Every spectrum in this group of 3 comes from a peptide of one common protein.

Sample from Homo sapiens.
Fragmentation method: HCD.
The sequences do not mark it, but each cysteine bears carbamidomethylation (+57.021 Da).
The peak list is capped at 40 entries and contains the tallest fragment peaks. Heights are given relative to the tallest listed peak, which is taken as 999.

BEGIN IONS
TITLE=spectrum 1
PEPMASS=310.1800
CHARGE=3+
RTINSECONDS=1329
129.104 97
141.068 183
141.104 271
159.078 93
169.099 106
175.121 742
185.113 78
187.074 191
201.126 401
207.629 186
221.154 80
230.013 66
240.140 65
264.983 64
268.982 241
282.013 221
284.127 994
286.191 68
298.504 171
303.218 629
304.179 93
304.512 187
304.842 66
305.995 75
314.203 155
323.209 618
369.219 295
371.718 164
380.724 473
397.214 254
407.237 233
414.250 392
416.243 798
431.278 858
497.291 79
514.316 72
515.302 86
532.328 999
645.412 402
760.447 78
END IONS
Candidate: PADLTQKR (0.99)
Fragment ions: a2 141.10, internal-AD-CO 159.08, b2 169.10, y1 175.12, internal-AD 187.07, y3-NH3^2 207.63, b3 284.13, y2-NH3 286.19, y2 303.22, parent-H2O^3 304.18, y5-H2O^2 314.20, y5^2 323.21, a4 369.22, y6-H2O^2 371.72, y6^2 380.72, b4 397.21, y7-H2O^2 407.24, y3-NH3 414.25, y7^2 416.24, y3 431.28, y4-H2O 514.32, y4-NH3 515.30, y4 532.33, y5 645.41, y6 760.45

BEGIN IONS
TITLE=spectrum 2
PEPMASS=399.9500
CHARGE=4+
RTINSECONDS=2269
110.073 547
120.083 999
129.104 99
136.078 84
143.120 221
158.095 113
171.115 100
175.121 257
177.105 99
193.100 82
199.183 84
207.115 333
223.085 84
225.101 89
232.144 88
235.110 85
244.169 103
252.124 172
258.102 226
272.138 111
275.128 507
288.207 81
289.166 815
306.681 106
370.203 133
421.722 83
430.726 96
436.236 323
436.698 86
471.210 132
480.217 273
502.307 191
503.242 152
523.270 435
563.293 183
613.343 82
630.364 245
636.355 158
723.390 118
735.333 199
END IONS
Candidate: HHLDFSHSLSFGGR (0.99)
Fragment ions: imm. H 110.07, imm. F 120.08, y1-NH3 158.10, y1 175.12, internal-FS-CO 207.12, internal-SH 225.10, y2 232.14, internal-FS 235.11, b4^2 252.12, y3-NH3 272.14, b2 275.13, y3 289.17, b3-H2O 370.20, y8-H2O^2 421.72, y8^2 430.73, y4 436.24, b4 503.24, y5 523.27, y6 636.36, y7 723.39

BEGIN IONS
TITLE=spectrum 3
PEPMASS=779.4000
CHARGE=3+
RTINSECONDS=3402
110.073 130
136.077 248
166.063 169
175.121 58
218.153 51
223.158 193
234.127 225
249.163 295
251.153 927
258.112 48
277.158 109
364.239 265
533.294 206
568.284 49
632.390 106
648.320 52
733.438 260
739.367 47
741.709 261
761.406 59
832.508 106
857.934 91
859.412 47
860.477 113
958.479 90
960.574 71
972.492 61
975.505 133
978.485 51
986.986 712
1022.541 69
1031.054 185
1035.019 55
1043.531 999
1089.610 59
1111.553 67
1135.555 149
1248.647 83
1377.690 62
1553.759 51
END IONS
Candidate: LHIGSNPERELDDVIDNIMR (0.99)
Fragment ions: imm. H 110.07, y1 175.12, a2 223.16, b2 251.15, b3 364.24, y4 533.29, y5 648.32, y19^3 741.71, y6 761.41, y14^2 857.93, y7 860.48, y16^2 958.48, y8 975.51, y17^2 986.99, y18-NH3^2 1035.02, y18^2 1043.53

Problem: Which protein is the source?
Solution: Transcription factor EB (TFEB, P19484).

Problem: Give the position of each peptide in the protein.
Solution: LHIGSNPERELDDVIDNIMR (147-166), PADLTQKR (213-220), HHLDFSHSLSFGGR (392-405).

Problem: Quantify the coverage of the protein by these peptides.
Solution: 42 of 476 residues, which is 9%.